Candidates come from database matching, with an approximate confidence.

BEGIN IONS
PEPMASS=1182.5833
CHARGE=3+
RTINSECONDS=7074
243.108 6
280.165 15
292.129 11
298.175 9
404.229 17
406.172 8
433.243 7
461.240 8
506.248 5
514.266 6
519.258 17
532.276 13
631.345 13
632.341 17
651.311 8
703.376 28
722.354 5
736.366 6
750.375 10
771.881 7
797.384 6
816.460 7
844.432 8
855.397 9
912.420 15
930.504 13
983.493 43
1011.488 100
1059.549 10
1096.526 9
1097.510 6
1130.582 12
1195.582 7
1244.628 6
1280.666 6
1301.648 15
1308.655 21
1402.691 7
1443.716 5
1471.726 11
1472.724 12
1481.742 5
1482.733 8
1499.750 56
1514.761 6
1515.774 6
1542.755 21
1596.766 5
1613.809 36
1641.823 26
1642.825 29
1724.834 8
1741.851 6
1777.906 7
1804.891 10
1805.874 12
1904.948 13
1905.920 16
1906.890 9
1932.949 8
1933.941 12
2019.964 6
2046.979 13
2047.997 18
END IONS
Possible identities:
#1 RTYTEGFGVPSLYAVYQNPTGNAENIALDWAK - secure
Modified residues: none | Formula: C161H237N41O50 | Mass error: +0.5 ppm | Explained intensity: 85% | Cleavages seen: 23 of 31 | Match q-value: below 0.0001 | Protein's organism: Streptococcus mutans | Order not fixed by the main ion series: R1-E5, G6-F7, P10-S11, W30-K32
Interpreted peaks: 243.108 is int QN; 280.165 is int PSL-H2O; 292.129 is int YQ; 298.175 is int PSL; 404.229 is y3; 406.172 is int YQN; 461.240 is int PSLY; 506.248 is b9++; 519.258 is y4; 532.276 is int PSLYA; 631.345 is int PSLYAV; 632.341 is y5; 651.311 is b5; 703.376 is y6; 736.366 is b13++; 750.375 is y14++; 771.881 is b14++; 816.460 is y7; 855.397 is b7; 912.420 is b8; 930.504 is y8; 983.493 is a9; 1011.488 is b9; 1059.549 is y9; 1130.582 is y10; 1195.582 is b11; 1244.628 is y11; 1280.666 is a12; 1301.648 is y12; 1308.655 is b12; 1402.691 is y13; 1443.716 is a13; 1471.726 is b13; 1472.724 is b13 iso1; 1481.742 is y14-H2O; 1482.733 is y14-NH3; 1499.750 is y14; 1514.761 is a14; 1515.774 is a14 iso1; 1542.755 is b14; 1596.766 is y15-NH3; 1641.823 is b15; 1642.825 is b15 iso1; 1724.834 is y16-NH3; 1741.851 is y16; 1804.891 is b16; 1904.948 is a17; 1932.949 is b17; 1933.941 is b17 iso1; 2046.979 is b18; 2047.997 is b18 iso1

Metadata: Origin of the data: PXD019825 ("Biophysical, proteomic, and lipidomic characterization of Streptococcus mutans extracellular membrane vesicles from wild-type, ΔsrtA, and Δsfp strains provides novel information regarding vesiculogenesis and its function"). The sample material stems from Streptococcus mutans serotype C. Protein digestion was performed with trypsin. Instrument for these spectra: Q Exactive HF.